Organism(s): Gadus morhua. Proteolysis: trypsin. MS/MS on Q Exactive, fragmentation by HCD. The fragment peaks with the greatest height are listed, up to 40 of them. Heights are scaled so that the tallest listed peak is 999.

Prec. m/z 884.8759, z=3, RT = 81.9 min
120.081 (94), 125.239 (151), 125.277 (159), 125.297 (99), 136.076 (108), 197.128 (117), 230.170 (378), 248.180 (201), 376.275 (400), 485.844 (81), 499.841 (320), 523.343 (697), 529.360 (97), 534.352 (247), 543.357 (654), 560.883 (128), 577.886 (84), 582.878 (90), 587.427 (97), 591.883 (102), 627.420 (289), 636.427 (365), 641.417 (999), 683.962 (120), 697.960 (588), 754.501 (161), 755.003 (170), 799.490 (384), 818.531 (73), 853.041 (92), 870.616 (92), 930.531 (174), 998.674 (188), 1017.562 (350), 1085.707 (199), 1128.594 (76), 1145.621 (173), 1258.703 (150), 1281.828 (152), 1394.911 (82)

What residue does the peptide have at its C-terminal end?
K, that is, lysine.

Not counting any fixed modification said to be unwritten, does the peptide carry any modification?
Yes (a TMT 6/10/11-plex tag on the N-terminus, a TMT 6/10/11-plex tag on K1 and a TMT 6/10/11-plex tag on K17).

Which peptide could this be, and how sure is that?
{"[TMT6plex]-K[TMT6plex]LGLQSPVILQSMYIFK[TMT6plex]": "99%"}

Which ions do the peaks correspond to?
120.08 (Imm-F) | 136.08 (Imm-Y) | 197.13 (PV internal) | 230.17 (intact tag) | 376.28 (y1) | 499.84 (b5++) | 523.34 (y2) | 534.35 (b6-H2O++) | 543.36 (b6++) | 582.88 (b7-H2O++) | 587.43 (b1) | 591.88 (b7++) | 636.43 (y3) | 641.42 (b8++) | 697.96 (b9++) | 754.50 (b10++) | 755.00 (b10++ iso1) | 799.49 (y4) | 818.53 (b11++) | 853.04 (b12-H2O++) | 870.62 (b4) | 930.53 (y5) | 998.67 (b5) | 1017.56 (y6) | 1085.71 (b6) | 1128.59 (y7-NH3) | 1145.62 (y7) | 1258.70 (y8) | 1281.83 (b8) | 1394.91 (b9)

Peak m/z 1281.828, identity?
m/z 1281.828 represents b8, namely the first 8 residues (KLGLQSPV), charge 1+.

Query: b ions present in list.
b1, b4, b5, b6, b7, b8, b9, b10 and b11.

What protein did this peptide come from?
Phytanoyl-CoA dioxygenase domain-containing protein 1 (PHYHD1, A0A8C5CRI0), residues 136 to 152.

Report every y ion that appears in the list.
y1, y2, y3, y4, y5, y6, y7 and y8.